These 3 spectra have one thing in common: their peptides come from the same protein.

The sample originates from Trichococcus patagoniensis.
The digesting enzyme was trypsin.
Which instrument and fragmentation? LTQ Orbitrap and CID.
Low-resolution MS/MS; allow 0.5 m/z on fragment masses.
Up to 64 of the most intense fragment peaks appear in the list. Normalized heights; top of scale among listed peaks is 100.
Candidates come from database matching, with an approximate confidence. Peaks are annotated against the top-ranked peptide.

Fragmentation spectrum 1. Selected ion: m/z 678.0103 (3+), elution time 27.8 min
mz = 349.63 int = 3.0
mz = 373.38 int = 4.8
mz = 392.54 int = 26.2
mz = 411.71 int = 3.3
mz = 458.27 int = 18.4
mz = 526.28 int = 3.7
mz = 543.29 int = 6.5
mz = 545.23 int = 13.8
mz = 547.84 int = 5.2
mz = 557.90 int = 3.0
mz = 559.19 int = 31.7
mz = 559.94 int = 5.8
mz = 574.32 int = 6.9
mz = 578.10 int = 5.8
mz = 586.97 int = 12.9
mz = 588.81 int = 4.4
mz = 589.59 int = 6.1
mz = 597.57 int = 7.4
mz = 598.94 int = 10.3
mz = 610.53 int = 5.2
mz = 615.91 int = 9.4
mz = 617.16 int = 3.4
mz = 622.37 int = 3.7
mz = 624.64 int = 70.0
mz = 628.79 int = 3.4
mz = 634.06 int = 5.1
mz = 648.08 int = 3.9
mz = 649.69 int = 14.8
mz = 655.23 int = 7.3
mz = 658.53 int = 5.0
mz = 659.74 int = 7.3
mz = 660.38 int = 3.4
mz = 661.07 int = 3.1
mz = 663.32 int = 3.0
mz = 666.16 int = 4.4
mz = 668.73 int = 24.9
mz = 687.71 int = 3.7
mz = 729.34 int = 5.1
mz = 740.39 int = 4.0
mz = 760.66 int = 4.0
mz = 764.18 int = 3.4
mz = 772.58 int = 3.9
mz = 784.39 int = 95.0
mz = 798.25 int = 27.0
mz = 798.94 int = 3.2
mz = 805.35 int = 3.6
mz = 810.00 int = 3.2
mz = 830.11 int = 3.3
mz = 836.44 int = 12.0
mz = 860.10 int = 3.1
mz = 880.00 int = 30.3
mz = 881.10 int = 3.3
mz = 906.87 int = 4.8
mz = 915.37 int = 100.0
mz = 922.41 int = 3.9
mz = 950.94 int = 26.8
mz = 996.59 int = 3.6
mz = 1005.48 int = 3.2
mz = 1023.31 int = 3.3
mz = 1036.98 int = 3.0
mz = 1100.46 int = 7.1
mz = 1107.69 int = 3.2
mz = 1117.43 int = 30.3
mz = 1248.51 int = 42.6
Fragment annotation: 392.54 is y7++, 458.27 is y8++ or b8-H2O++, 559.19 is b10++, 574.32 is y5+, 586.97 is y15+++, 598.94 is y11++, 615.91 is b11-H2O++, 624.64 is b11++, 784.39 is y7+, 798.25 is y14++, 836.44 is b7+, 880.00 is y15++, 915.37 is y8+ or y16++, 950.94 is y17++, 1117.43 is b10+, 1248.51 is b11+
Proposed sequence: MAAYNERPAIMPISNPTR
ID confidence: 99%
Lower-ranked matches: n/a

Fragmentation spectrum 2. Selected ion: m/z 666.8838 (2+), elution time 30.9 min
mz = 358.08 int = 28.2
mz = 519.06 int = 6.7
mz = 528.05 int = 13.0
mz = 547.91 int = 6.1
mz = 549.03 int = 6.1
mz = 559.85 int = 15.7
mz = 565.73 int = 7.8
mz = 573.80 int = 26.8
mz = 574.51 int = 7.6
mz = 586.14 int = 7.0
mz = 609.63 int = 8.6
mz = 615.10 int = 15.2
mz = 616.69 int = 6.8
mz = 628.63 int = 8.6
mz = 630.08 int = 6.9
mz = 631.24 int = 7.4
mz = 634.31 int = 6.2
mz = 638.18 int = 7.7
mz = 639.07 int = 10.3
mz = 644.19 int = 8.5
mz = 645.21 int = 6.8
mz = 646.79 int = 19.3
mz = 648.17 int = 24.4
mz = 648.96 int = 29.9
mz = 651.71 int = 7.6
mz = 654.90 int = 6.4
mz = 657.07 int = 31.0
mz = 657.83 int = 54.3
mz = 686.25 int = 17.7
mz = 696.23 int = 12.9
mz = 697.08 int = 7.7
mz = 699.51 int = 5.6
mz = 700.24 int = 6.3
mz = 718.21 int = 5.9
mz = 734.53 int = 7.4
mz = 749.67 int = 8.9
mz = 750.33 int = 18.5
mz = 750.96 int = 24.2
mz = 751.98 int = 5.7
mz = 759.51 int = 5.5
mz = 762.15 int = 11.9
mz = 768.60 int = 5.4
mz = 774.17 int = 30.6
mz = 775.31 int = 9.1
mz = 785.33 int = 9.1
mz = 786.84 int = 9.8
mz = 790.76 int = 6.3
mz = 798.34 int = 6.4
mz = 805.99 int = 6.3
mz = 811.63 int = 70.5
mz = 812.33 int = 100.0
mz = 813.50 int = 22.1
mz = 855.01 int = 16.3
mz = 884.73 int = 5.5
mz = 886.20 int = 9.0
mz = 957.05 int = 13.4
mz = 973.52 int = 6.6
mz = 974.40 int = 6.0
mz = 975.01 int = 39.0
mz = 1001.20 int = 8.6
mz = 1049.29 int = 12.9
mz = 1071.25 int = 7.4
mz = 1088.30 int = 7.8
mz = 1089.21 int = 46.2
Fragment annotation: 358.08 is y3+, 528.05 is y5+, 547.91 is b5+, 615.10 is y6+, 657.83 is precursor-H2O++, 686.25 is y7+, 700.24 is b7-H2O+, 718.21 is b7+, 785.33 is y8+, 886.20 is y9+, 1049.29 is y10+, 1071.25 is b11-H2O+, 1089.21 is b11+
Proposed sequence: LAVYTVASGLNPK
ID confidence: 99%
Lower-ranked matches: n/a

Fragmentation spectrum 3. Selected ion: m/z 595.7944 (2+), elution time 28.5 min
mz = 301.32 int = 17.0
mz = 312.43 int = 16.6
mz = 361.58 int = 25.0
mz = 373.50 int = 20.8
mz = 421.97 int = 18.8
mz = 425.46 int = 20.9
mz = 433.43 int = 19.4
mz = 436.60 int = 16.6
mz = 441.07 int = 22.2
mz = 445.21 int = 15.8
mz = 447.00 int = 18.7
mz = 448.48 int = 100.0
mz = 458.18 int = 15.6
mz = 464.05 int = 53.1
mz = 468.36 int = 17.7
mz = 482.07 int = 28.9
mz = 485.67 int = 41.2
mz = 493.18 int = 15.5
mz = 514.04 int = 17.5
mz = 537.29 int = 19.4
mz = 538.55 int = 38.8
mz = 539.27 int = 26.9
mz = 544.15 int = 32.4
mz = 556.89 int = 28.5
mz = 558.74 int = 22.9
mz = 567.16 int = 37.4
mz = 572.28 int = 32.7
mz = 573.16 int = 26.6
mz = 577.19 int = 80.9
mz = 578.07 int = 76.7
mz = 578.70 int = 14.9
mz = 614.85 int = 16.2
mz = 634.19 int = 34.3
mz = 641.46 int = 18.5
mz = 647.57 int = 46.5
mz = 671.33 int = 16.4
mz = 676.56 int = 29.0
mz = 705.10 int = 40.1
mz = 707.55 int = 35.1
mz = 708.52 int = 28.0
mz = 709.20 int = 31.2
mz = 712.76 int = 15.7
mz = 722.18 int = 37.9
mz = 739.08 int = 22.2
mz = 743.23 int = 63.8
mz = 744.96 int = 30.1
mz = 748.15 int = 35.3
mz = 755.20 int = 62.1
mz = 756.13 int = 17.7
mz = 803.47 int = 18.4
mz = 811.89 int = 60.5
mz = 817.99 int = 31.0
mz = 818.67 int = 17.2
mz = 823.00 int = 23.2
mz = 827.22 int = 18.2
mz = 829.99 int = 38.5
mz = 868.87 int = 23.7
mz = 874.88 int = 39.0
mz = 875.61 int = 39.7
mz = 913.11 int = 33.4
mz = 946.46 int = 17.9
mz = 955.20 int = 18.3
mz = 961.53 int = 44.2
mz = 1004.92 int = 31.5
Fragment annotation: 539.27 is b6-H2O+, 634.19 is y5+, 705.10 is y6+, 743.23 is b7+
Proposed sequence: ASDVIAWSEGR
ID confidence: 98%
Lower-ranked matches: n/a

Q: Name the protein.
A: Malate dehydrogenase (Oxaloacetate-decarboxylating) (C8U37_1296, A0A2T5I980).

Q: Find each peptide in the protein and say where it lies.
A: LAVYTVASGLNPK (169-181), MAAYNERPAIMPISNPTR (392-409), ASDVIAWSEGR (415-425).

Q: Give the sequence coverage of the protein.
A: They account for 42 of the protein's 543 residues (8%).